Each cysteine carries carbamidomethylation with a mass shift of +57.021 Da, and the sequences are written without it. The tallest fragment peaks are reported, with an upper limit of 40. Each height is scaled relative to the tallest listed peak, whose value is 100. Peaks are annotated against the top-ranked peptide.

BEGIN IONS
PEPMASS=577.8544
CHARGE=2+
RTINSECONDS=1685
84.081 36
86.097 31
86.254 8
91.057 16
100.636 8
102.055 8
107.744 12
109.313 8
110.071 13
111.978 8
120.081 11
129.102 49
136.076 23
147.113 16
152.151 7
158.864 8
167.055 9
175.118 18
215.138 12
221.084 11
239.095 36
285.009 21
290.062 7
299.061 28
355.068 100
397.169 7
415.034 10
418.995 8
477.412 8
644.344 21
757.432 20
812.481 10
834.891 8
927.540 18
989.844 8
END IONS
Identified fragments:
84.081  immonium K-NH3
86.097  immonium L/I
175.118  y1
644.344  y7
757.432  y8
927.540  y10
First choice: KVGILGGGQLGR
How sure: good, 90%
Elemental formula: C50H91N17O14 | Mass error: +1.0 ppm | Explained intensity: 23% | Source protein: Phosphoribosylaminoimidazole carboxylase (ASPBRDRAFT_27719, A0A1L9USV3) | Protein positions: 6-17 | Protein's organism: Aspergillus brasiliensis | Precursor neutral mass: 1153.694 Da | Residues whose order the peaks leave open: K1-V2, G3-I4, G6-G11

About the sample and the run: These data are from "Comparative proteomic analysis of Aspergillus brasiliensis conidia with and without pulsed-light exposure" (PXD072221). Organism of origin: Aspergillus brasiliensis CBS 101740. Recorded for this sample: strain: CBS 101740; material: conidia; treatment: untreated control; dose: 0 J/cm2. enzyme=trypsin. Note that the instrument was Q Exactive HF.